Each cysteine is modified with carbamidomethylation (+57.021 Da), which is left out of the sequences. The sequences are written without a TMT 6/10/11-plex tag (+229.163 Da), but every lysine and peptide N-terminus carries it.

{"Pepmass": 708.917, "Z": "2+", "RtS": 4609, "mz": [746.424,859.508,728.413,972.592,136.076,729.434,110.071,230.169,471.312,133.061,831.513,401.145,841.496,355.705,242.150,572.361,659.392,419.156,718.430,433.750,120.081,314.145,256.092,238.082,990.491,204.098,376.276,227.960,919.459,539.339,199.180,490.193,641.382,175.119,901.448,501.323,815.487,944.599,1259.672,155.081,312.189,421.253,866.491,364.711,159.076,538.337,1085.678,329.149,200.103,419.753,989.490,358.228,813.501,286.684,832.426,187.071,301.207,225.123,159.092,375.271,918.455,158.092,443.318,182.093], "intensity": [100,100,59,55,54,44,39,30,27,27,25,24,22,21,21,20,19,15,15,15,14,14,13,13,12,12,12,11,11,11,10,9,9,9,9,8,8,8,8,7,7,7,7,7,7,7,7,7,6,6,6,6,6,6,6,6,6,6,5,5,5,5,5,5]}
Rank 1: AGITSSLLLQAN
Confidence in the match: 0.99
Molecular formula: C59[13C]4H110N15[15N]O20
Theoretical neutral mass: 1415.8187 Da
Cleavages seen: 11 of 11
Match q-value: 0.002
Observed mass: 1415.819 Da
Cleavage: one end was not made by the enzyme
Order taken from the database: none
Annotated peaks: 746.42 (b6) | 859.51 (b7) | 728.41 (b6-H2O) | 972.59 (b8) | 230.17 (tag ion) | 471.31 (b3) | 133.06 (y1) | 831.51 (a7) | 841.50 (b7-H2O) | 242.15 (internal LQ) | 572.36 (b4) | 659.39 (b5) | 718.43 (a6) | 314.15 (y3-H2O) | 204.10 (y2) | 641.38 (b5-H2O) | 944.60 (a8) | 1085.68 (b9) | 200.10 (internal QA) | 358.23 (b2) | 187.07 (y2-NH3) | 301.21 (b1) | 443.32 (a3)

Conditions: The sample comes from Drosophila melanogaster. Peptides were produced with trypsin as the protease. Run on Orbitrap Fusion, fragmented with HCD.